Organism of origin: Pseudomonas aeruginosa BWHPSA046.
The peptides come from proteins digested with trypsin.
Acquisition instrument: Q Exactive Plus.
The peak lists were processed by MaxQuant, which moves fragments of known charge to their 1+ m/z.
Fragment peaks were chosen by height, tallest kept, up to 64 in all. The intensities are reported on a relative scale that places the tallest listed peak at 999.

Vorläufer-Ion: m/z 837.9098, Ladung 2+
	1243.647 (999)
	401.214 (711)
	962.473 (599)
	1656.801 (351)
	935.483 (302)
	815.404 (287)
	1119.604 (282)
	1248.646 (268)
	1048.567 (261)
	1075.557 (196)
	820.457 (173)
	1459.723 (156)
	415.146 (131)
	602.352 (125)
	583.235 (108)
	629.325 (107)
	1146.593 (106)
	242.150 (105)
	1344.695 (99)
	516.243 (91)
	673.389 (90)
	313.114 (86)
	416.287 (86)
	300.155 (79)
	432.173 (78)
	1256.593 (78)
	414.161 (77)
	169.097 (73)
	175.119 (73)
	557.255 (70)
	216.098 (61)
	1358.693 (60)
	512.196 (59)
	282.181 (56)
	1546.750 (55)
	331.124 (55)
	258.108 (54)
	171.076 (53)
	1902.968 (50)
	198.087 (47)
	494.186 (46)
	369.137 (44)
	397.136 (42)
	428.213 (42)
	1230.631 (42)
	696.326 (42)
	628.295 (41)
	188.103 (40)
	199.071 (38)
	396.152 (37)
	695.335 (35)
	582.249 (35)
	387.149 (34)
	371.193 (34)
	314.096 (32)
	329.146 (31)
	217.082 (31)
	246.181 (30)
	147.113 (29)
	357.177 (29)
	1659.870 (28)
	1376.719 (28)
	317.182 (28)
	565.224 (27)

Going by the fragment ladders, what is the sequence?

With m/z 837.9098 and charge 2+, the precursor has a neutral mass of 1673.805 Da.

Here is the y series, read from the C-terminus and starting from water plus a proton (19.018):
y1 175.119: +156.101 = R
y3 401.214: +226.095 = maybe E + P; order not shown
y4 516.243: +115.029 = D
y5 629.325: +113.082 = L/I
y6 815.404: +186.079 = W
y7 962.473: +147.069 = F
y8 1075.557: +113.084 = L/I
y9 1146.593: +71.036 = A
y10 1243.647: +97.054 = P
y11 1344.695: +101.048 = T
y12 1459.723: +115.028 = D
y13 1546.750: +87.027 = S
Beyond the last y ion, up to the whole peptide (MH+): 128.06 = Q

Reading the b ions from the N-terminus, with a proton (1.007) as the start:
b2 216.098: +215.091 = maybe N + T, or Q + S; order not shown
b3 331.124: +115.026 = D
b4 432.173: +101.049 = T

These singly charged ions give only part of the sequence: QSDTPALFWLD[226.095]R. L stands for leucine or isoleucine, which have the same mass.

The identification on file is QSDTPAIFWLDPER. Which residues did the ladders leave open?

- PE: calculated 226.095, observed 226.095
Its calculated mass is 1673.805 Da, and the precursor gives 1673.805.

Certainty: confident, 99%
Assigned peaks:
  169.10 int(PA)
  175.12 y1
  188.10 a2
  198.09 b2-H2O
  199.07 b2-NH3
  216.10 b2
  217.08 int(DT)
  282.18 int(PAI)
  313.11 b3-H2O
  314.10 b3-NH3
  331.12 b3
  401.21 y3
  414.16 b4-H2O
  415.15 b4-NH3
  432.17 b4
  512.20 b5-NH3
  516.24 y4
  582.25 b6-H2O
  583.24 b6-NH3
  629.33 y5
  695.34 b7-H2O
  696.33 b7-NH3
  815.40 y6
  962.47 y7
  1075.56 y8
  1146.59 y9
  1243.65 y10
  1256.59 b11-H2O
  1344.70 y11
  1459.72 y12
  1546.75 y13